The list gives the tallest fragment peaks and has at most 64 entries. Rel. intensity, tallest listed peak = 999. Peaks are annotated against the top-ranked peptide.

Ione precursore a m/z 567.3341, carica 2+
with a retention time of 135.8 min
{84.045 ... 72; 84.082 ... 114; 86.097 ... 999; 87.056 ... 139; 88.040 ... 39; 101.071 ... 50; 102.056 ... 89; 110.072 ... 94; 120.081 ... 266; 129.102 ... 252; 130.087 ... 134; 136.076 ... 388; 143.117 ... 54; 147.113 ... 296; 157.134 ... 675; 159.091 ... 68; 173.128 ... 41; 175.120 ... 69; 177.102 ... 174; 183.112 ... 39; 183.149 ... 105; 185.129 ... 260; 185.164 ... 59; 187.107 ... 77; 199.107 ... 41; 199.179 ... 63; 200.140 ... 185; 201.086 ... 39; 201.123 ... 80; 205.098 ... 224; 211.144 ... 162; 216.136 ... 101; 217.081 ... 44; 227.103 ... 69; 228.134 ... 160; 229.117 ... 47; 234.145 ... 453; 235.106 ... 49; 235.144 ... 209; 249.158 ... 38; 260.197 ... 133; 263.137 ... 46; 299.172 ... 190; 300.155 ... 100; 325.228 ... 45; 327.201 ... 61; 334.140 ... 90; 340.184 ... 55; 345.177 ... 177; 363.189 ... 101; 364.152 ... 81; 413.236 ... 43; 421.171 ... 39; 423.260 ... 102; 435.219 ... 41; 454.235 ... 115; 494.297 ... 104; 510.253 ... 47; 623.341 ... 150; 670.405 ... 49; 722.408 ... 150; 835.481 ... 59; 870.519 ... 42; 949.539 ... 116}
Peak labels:
y1: 147.113
y2: 260.197
y3: 423.260
y4: 494.297
y5: 623.341
y6: 722.408
y8: 949.539
b2: 185.129
b3: 299.172
y1-H2O: 129.102
y1-NH3: 130.087
a2: 157.134
int LN-CO: 200.140
int EA: 201.086
int VE-CO: 201.123
int LN: 228.134
int VE: 229.117
int AY: 235.106
int VEA: 300.155
int NLV: 327.201
int EAY: 364.152
Imm-E-H2O: 84.045
Imm-K-NH3: 84.082
Imm-L/I: 86.097
Imm-N: 87.056
Imm-E: 102.056
Imm-Y: 136.076
Assignment: ALNLVEAYLK [99%]
Calculated mass: 1132.6492 Da
Explained intensity: 60%
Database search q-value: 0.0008

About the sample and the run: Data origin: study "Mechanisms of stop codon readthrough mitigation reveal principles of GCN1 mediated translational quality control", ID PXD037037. Species in the dataset: Caenorhabditis elegans and Homo sapiens. The digest was prepared with trypsin. Mass spectrometer: Q Exactive HF. Fragmentation method: HCD.